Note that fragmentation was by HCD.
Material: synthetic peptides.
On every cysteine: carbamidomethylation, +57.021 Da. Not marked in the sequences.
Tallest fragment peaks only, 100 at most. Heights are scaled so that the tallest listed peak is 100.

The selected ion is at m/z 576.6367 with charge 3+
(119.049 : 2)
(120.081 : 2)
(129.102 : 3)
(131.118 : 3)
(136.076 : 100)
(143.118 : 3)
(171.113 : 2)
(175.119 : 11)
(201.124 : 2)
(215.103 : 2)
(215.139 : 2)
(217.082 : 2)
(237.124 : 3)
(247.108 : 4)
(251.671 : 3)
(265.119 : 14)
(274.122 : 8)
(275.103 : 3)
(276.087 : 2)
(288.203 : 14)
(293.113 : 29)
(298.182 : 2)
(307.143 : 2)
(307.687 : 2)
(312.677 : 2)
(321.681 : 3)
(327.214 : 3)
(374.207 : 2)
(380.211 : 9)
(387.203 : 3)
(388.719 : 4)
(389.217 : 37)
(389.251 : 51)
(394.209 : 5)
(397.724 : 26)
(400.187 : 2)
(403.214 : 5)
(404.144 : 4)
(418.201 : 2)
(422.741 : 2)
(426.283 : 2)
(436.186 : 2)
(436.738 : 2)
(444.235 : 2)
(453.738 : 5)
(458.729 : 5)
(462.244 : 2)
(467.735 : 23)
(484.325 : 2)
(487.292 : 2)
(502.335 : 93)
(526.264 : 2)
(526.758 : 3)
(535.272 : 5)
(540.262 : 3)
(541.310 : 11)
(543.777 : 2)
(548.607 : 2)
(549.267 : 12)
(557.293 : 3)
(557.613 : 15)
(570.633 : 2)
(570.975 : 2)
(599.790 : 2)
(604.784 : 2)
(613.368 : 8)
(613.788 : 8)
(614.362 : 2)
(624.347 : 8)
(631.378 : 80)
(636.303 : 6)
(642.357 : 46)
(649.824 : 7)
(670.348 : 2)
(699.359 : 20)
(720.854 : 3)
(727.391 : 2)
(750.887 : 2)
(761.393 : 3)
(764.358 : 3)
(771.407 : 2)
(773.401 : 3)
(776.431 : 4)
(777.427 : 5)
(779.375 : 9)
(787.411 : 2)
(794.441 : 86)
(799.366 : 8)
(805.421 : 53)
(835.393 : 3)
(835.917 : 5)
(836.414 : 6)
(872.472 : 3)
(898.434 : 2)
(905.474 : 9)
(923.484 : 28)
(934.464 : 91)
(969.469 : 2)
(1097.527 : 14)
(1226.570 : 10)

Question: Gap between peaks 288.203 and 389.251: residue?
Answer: With a residue mass of 101.048, threonine (T) matches the gap of 101.048.

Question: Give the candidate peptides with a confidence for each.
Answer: AVRVDTYEYELTLR
Estimated confidence: 99%

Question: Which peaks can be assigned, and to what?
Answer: 136.076 (imm. Y), 143.118 (a2), 171.113 (b2), 175.119 (y1), 215.103 (internal VD), 215.139 (internal LT), 217.082 (internal DT), 237.124 (internal TY-CO), 247.108 (internal TY-H2O), 251.671 (y4(2+)), 265.119 (internal TY), 275.103 (internal YE-H2O), 288.203 (y2), 293.113 (internal YE), 312.677 (b6-H2O(2+)), 321.681 (b6(2+)), 327.214 (b3), 388.719 (y6-H2O(2+)), 389.251 (y3), 394.209 (b7-H2O(2+)), 397.724 (y6(2+)), 403.214 (b7(2+)), 426.283 (b4), 458.729 (b8-H2O(2+)), 462.244 (y7(2+)), 467.735 (b8(2+)), 484.325 (y4-H2O), 502.335 (y4), 540.262 (b9-H2O(2+)), 541.310 (b5), 543.777 (y8(2+)), 549.267 (b9(2+)), 570.633 (p-H2O(3+)), 604.784 (b10-H2O(2+)), 613.368 (y5-H2O), 613.788 (b10(2+)), 614.362 (a6), 624.347 (b6-H2O), 631.378 (y5), 642.357 (b6), 720.854 (b12(2+)), 776.431 (y6-H2O), 777.427 (a7), 787.411 (b7-H2O), 794.441 (y6), 805.421 (b7), 905.474 (y7-H2O), 923.484 (y7), 934.464 (b8), 1097.527 (b9), 1226.570 (b10)

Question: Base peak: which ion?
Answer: m/z 136.076 corresponds to imm. Y, i.e. the immonium ion of tyrosine.

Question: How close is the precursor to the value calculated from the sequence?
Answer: theoretical_mz=576.6369; error=-0.4 ppm.